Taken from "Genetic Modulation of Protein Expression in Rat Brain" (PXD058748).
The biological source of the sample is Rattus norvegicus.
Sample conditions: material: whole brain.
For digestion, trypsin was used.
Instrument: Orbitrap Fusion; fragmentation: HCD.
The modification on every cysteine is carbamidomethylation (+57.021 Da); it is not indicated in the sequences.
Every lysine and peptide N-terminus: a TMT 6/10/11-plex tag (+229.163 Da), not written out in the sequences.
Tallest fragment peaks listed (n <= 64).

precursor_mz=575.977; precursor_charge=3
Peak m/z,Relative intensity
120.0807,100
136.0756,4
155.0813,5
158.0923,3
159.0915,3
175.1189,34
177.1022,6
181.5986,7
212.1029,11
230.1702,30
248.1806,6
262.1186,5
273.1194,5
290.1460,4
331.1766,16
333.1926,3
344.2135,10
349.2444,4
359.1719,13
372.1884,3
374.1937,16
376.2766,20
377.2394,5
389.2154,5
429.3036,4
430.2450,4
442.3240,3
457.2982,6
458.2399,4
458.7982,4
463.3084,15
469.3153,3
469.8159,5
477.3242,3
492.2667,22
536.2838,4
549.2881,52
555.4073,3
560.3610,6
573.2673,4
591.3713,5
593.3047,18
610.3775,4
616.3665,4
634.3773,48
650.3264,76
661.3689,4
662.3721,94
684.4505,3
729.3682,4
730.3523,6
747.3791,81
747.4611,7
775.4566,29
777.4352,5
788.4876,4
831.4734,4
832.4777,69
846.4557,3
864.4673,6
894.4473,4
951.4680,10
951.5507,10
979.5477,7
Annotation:
  175.1189 y1
  290.1460 y2
  389.2154 y3
  536.2838 y4
  593.3047 y5
  650.3264 y6
  747.3791 y7
  374.1937 y7++
  894.4473 y8
  951.4680 y9
  377.2394 b1
  492.2667 b2
  549.2881 b3
  662.3721 b4
  775.4566 b5
  832.4777 b6
  979.5477 b7
  158.0923 y1-NH3
  273.1194 y2-NH3
  372.1884 y3-NH3
  729.3682 y7-H2O
  730.3523 y7-NH3
  349.2444 a1
  634.3773 a4
  747.4611 a5
  951.5507 a7
  155.0813 int(PG)
  212.1029 int(PGG)
  262.1186 int(GGF)
  359.1719 int(GFPG)
  458.2399 int(PGGFV)
  573.2673 int(PGGFVD)
  120.0807 immonium F
  230.1702 tag ion
Top hit: FDGLLGFPGGFVDR
P(correct): 99%
Modified residues: only the fixed ones; Molecular formula: C79[13C]4H121N18[15N]O21; Monoisotopic mass: 1724.9089 Da; Bonds covered: 13 of 13; Neutral mass: 1724.909 Da; Residues the ladder does not order: none